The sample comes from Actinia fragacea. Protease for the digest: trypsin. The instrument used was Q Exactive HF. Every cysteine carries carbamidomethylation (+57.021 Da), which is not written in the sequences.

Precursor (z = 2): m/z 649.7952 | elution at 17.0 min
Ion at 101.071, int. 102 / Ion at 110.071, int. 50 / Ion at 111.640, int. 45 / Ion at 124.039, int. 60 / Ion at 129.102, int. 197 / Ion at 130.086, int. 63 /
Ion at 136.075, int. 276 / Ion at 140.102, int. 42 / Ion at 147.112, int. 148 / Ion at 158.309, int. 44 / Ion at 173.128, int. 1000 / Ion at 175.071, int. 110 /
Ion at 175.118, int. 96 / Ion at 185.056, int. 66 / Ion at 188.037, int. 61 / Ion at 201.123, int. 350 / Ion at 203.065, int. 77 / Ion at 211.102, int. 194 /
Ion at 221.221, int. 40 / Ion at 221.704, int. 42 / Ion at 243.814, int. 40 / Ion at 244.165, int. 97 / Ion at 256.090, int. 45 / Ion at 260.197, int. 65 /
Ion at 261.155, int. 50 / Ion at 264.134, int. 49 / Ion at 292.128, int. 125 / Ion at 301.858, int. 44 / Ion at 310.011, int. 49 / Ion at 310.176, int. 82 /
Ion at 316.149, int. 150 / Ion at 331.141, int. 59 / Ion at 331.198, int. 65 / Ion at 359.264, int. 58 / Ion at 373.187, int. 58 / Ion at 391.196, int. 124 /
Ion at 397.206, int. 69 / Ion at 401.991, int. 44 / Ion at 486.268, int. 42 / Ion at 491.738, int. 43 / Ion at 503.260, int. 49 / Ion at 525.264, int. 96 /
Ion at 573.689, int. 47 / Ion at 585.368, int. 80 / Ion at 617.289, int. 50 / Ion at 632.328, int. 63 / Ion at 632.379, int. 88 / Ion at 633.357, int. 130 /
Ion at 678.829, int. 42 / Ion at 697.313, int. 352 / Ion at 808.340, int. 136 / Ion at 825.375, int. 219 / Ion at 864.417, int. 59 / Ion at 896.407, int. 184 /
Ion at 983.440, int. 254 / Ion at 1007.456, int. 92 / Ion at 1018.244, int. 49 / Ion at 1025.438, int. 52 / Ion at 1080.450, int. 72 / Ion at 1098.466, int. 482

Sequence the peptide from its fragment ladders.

The precursor appears at m/z 649.7952 with charge 2+; its neutral mass is 1297.576 Da.

We read the y series from the C-terminus, starting from water plus a proton (19.018):
y1 147.112: +128.094 = K
y2 310.176: +163.064 = Y
y3 397.206: +87.030 = S
y4 525.264: +128.058 = Q
y6 697.313: +172.049 = a mass that would fit D + G
y7 825.375: +128.062 = Q
y8 896.407: +71.032 = A
y9 983.440: +87.033 = S
y10 1098.466: +115.026 = D
Delta (MH+ - last y): 200.12 = a mass that would fit L/I + S, or T + V

b series, N-terminal residue first, counted from a proton (1.007):
b2 201.123: +200.116 = a mass that would fit L/I + S, or T + V
b3 316.149: +115.026 = D

Sequence with mass gaps: [200.116 Da]DSAQ[172.049 Da]QSYK.

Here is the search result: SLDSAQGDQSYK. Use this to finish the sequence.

200.116 = SL (calculated 200.116)
172.049 = GD (calculated 172.048)
Its calculated mass is 1297.579 Da, and the precursor gives 1297.576.

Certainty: very high, 99%
Fragment ions:
- y1, 147.112
- y2, 310.176
- y3, 397.206
- y4, 525.264
- y6, 697.313
- y7, 825.375
- y8, 896.407
- y9, 983.440
- y10, 1098.466
- b2, 201.123
- b3, 316.149
- y1-H2O, 129.102
- y1-NH3, 130.086
- y7-NH3, 808.340
- y10-H2O, 1080.450
- a2, 173.128
- int DS-CO, 175.071
- int DS-H2O, 185.056
- int DS, 203.065
- immonium Q, 101.071
- immonium Y, 136.075